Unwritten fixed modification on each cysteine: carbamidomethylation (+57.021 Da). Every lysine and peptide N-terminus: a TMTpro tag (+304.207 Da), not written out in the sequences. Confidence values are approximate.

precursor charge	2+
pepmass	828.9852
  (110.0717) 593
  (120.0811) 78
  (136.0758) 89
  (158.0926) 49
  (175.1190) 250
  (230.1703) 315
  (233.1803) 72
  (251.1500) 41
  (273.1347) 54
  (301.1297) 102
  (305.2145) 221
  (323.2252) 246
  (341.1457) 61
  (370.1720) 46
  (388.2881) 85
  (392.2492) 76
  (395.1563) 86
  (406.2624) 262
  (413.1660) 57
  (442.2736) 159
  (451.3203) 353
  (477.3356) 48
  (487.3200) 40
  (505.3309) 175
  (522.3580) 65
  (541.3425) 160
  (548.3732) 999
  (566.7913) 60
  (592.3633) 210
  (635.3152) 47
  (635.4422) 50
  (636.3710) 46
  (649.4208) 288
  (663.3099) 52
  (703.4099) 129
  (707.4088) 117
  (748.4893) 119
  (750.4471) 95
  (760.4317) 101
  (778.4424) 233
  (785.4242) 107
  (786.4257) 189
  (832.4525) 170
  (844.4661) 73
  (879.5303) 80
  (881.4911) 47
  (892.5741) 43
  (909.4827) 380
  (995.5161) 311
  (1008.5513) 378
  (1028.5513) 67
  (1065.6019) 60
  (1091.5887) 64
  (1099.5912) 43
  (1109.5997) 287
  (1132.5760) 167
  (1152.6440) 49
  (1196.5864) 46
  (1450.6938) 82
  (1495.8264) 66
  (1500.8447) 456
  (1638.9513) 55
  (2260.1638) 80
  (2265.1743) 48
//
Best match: TVSWMVTPK
Confidence: near certain
Modified residues: only the fixed ones; Explained intensity: 46%; Cleavages seen: 8 of 8; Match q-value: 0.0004
Fragment matches: 305.21 [tag ion]; 406.26 [b1+]; 451.32 [y1+]; 477.34 [a2+]; 487.32 [b2-H2O+]; 505.33 [b2+]; 548.37 [y2+]; 592.36 [b3+]; 649.42 [y3+]; 748.49 [y4+]; 750.45 [a4+]; 760.43 [b4-H2O+]; 778.44 [b4+]; 879.53 [y5+]; 881.49 [a5+]; 909.48 [b5+]; 1008.55 [b6+]; 1065.60 [y6+]; 1091.59 [b7-H2O+]; 1109.60 [b7+]; 1152.64 [y7+]

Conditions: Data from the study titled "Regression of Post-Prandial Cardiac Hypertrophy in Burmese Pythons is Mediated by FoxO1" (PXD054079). Source organism: Python bivittatus. Sample conditions: material: heart ventricle tissue; mixed: pooled feeding timepoints (TMT multiplex). The proteins underwent trypsin digestion. The measurements were made on Q Exactive HF-X. Processing: isotope clusters collapsed and converted to charge 1; other peaks left as measured.